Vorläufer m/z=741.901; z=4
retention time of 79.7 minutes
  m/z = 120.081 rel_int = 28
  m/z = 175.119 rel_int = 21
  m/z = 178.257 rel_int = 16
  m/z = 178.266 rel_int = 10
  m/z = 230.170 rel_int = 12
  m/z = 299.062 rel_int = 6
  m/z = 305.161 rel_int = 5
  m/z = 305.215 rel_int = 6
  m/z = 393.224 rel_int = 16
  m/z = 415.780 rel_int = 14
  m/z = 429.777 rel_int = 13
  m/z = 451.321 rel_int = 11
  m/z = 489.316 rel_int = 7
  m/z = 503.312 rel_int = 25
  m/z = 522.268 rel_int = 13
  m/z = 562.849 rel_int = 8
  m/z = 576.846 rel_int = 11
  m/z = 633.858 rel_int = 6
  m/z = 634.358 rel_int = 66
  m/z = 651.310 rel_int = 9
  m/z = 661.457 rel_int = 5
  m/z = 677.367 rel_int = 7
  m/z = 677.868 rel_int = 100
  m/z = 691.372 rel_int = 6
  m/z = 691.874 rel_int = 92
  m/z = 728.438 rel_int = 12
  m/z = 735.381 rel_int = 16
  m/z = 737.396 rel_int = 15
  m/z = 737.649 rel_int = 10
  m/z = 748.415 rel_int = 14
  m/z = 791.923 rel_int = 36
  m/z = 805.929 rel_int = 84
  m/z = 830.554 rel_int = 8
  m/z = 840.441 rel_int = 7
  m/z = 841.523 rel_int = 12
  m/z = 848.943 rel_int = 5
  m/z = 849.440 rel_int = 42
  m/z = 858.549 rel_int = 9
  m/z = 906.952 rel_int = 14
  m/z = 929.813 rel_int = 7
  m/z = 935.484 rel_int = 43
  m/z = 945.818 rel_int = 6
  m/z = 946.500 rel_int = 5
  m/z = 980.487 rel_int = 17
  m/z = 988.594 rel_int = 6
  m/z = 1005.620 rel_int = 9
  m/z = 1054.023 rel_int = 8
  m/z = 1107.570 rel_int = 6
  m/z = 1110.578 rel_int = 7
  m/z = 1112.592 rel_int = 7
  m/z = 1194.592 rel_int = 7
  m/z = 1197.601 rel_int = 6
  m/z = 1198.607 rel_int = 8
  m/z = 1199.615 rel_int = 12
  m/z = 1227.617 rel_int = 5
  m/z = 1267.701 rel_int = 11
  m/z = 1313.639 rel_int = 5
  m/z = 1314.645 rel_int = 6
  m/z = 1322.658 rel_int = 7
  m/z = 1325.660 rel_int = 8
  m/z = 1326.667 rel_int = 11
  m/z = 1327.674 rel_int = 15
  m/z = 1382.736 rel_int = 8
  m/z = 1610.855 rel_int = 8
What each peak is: 175.119 -> y1 +R, 393.224 -> y3 +AF, 522.268 -> y4 +E, 651.310 -> y5 +E, 677.868 -> y9^2+, 735.381 -> y10^2+ +D, 791.923 -> y11^2+ +L, 906.952 -> y13^2+ +DD, 980.487 -> y14^2+ +F, 1054.023 -> y15^2+ +F, 858.549 -> b6, 429.777 -> b6^2+, 1005.620 -> b7 +F, 503.312 -> b7^2+, 576.846 -> b8^2+ +F, 1267.701 -> b9 +D, 634.358 -> b9^2+, 1382.736 -> b10 +D, 691.874 -> b10^2+, 748.415 -> b11^2+ +L, 1610.855 -> b12 +D, 805.929 -> b12^2+, 849.440 -> b13^2+ +S, 305.161 -> y2-17, 728.438 -> b5-17, 841.523 -> b6-17, 988.594 -> b7-17, 840.441 -> b13-18^2+, 830.554 -> a6, 737.396 -> precursor-18^4+, 737.649 -> precursor-17^4+, 120.081 -> imm. F, 305.215 -> tag ion
Peptide call: (+304.21)-RGIGGIFFDDLDSPSK(+304.21)EEAFR, 0.99
Mods: a TMTpro tag on the N-terminus and a TMTpro tag on K16 | Elemental formula: C121[13C]14H208N30[15N]4O40 | Calculated monoisotopic mass: 2963.5638 Da | Intensity explained: 73% | Backbone bonds with an ion: 12 of 20 | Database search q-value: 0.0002 | Protein match: Oxygen-dependent coproporphyrinogen-III oxidase, mitochondrial (Cpox, P36552) | Protein positions: 321-341 | Neutral mass: 2963.575 Da

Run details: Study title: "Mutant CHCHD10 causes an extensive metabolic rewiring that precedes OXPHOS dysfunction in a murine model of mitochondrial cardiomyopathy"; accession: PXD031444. Biological source: Mus musculus. Digestion of the proteins employed trypsin. For these measurements the instrument was Orbitrap Fusion Lumos and fragmentation was done by HCD.